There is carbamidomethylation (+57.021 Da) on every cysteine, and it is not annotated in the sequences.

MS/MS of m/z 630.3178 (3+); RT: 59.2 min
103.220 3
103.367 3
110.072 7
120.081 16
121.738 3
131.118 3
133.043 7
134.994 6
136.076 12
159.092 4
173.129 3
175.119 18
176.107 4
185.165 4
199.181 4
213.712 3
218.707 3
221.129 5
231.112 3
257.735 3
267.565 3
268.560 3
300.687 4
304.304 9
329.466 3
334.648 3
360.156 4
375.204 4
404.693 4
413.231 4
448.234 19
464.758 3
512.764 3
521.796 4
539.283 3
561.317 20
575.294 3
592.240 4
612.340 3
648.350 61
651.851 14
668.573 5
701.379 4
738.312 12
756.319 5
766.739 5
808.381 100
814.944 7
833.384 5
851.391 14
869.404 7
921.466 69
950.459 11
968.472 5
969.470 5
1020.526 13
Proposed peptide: FTEAYGSLVLCSLCLR
Match confidence: high
PTMs: only the fixed ones | Chemical formula: C83H133N21O25S2 | Calculated monoisotopic mass: 1887.9223 Da | Matched intensity: 73% | Bonds covered: 8 of 15 | Protein: Leucine-rich repeat-containing protein 42 (LRRC42, Q9Y546) | Residues: 141-156 | Taxon: Homo sapiens | Order not shown by the fragments: F1-S7, C14-L15
Explained peaks:
imm F 120.081
imm C(cam) 133.043
imm Y 136.076
y1 175.119
a2 221.129
b2-H2O 231.112
b3-H2O 360.156
y6^2 404.693
y3 448.234
y4 561.317
y5 648.350
b7-H2O 738.312
b7 756.319
y6 808.381
b8-H2O 851.391
b8 869.404
y7 921.466
b9-H2O 950.459
b9 968.472
b9 iso1 969.470
y8 1020.526

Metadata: Species sampled: Homo sapiens. Recorded for this sample: strain: U2OS; material: cells; method: Q Exactive HF; fraction: F6. Protein cleavage by trypsin. For these spectra the fragmentation method was HCD.